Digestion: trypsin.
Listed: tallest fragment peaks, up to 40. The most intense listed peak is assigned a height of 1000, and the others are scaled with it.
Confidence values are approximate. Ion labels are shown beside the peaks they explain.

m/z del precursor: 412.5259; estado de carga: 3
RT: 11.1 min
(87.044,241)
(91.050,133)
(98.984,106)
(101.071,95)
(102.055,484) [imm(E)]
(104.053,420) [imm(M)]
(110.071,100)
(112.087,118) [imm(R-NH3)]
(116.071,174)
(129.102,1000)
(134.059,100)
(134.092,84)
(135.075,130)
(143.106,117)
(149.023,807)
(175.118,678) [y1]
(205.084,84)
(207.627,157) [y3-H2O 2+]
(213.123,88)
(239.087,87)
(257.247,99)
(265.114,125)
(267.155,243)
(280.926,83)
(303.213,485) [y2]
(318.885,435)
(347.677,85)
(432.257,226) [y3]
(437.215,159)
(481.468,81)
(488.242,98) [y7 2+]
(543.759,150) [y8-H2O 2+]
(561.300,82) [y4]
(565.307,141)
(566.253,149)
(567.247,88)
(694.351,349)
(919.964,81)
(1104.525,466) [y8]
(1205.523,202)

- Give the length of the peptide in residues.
  It contains 9 residues.

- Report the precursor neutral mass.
  Subtract 1.00728 from the m/z and multiply the result by 3: 1234.556 Da.

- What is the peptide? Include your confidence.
  1) MEREEEEKR, high